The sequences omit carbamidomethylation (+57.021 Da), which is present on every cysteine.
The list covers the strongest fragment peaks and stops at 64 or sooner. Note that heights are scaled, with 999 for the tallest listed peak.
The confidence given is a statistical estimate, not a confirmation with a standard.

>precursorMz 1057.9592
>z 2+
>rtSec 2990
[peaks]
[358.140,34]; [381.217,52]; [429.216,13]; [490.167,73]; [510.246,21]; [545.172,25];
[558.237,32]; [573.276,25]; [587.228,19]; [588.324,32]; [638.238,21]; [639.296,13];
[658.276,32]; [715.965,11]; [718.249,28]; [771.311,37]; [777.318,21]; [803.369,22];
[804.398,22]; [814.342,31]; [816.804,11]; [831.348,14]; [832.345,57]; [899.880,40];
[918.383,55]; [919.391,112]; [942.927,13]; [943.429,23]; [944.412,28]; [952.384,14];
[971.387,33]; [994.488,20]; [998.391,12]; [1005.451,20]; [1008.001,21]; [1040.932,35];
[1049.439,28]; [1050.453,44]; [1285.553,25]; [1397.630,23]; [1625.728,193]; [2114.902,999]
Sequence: TESGDPMLSNIESDEEYAK
Confidence: 90%
Theoretical neutral mass: 2113.8998 Da | Precursor error: +1.9 ppm | Share of listed intensity explained: 59% | Bonds covered: 7 of 18 | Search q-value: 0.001 | Order taken from the database: T1-D5, N10-D14, Y17-K19
Explained peaks: y_3 = 381.22; y_5 = 639.30; y_12 = 1397.63; y_14 = 1625.73; b_6 = 587.23; b_8 = 831.35; b_9 = 918.38; y_8-H2O = 952.38; prec-NH3(2+) = 1049.44; prec = 2114.90

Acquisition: The proteins had been digested by trypsin.